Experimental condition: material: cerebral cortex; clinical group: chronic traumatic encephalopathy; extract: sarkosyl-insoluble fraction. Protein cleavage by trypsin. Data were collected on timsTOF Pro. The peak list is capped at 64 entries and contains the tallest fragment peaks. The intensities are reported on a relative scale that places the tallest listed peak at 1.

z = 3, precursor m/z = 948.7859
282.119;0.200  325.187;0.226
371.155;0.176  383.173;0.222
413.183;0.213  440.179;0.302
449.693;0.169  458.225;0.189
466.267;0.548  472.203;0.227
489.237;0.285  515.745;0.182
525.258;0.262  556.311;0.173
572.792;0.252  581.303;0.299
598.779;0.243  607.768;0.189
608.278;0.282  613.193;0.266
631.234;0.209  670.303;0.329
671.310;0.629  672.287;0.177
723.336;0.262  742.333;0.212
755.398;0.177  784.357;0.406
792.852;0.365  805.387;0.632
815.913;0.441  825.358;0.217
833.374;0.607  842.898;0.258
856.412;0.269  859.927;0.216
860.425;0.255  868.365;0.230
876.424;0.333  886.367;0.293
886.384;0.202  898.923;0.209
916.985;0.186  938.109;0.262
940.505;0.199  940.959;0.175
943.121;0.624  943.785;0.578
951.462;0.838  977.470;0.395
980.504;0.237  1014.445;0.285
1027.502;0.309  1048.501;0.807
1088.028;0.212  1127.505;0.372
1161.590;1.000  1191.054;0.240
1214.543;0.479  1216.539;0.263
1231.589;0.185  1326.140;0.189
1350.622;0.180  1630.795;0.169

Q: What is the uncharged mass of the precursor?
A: 2843.336 Da, from (m/z − 1.00728) × 3.

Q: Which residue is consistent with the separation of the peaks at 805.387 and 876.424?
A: The distance between the peaks is 71.037, which fits the residue mass of alanine (A), 71.037.

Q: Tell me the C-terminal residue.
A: K (lysine).

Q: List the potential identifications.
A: {"GHSTC(pam)LSEGALSPDGTVLATASHDGYVK": "99%"}

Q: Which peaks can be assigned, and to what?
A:
ion	m/z
y11	1161.590
y10	1048.501
y7	805.387
prec-NH3+++	943.121
b17-H2O++	833.374
y4	466.267
b12	1214.543
y16++	815.913
y9	977.470
b11	1127.505
b16++	792.852
y8	876.424
b6	670.303
y5	581.303
b8	886.367
y9++	489.237
b10	1014.445
y11-NH3++	572.792
b12-H2O++	598.779
b8-H2O	868.365
b9++	472.203
b4	383.173
b15++	742.333
y22++	1088.028
b18++	898.923
b3	282.119
b12++	607.768
y24++	1231.589
y10-H2O++	515.745
internal PDGT	371.155
y16	1630.795

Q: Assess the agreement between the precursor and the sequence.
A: The calculated value is m/z 948.7871, and the resulting error is -1.3 ppm.

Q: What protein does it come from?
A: Enhancer of mRNA-decapping protein 4 (EDC4, Q6P2E9), residues 295 to 322.

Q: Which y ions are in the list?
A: y4, y5, y7, y8, y9, y10, y11, y16, y22 and y24.

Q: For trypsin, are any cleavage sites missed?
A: No.